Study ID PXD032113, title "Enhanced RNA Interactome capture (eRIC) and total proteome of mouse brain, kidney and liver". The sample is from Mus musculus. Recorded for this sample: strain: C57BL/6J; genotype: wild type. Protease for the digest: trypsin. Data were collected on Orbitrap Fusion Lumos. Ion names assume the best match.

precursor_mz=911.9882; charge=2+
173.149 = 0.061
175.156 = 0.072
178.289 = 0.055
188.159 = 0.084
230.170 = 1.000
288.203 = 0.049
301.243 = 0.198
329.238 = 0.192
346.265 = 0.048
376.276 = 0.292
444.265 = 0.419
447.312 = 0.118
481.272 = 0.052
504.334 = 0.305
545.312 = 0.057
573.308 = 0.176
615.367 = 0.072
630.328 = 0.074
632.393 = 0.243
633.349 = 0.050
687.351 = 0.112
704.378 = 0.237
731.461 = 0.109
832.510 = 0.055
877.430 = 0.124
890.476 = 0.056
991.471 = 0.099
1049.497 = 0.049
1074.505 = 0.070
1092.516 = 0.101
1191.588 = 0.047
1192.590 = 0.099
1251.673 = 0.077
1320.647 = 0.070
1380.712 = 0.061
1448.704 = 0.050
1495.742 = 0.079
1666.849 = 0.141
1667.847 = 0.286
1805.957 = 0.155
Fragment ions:
y(1)	376.276
y(2)	447.312
y(3)	504.334
y(4)	632.393
y(5)	731.461
y(6)	832.510
b(1)	329.238
b(2)	444.265
b(3)	573.308
b(4)	630.328
b(5)	687.351
b(6)	877.430
b(7)	991.471
b(8)	1092.516
b(9)	1191.588
y(4)-NH3	615.367
b(8)-H2O	1074.505
a(1)	301.243
a(3)	545.312
tag ion	230.170
Suggested sequence: (+229.16)-VDEGGW(+3.99)NTVQGAK(+229.16) [0.90]
Mods: a TMT 6/10/11-plex tag on the N-terminus, oxidation to kynurenine on W6 and a TMT 6/10/11-plex tag on K13; Formula: C73[13C]8H129N19[15N]2O26; Calculated monoisotopic mass: 1821.9627 Da; Explained intensity: 68%; Backbone bonds with an ion: 12 of 12; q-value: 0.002; Protein match: Eukaryotic translation initiation factor 4 gamma 3 (Eif4g3, Q80XI3); Protein positions: 1025-1037; Taxon: Mus musculus; Order not shown by the fragments: none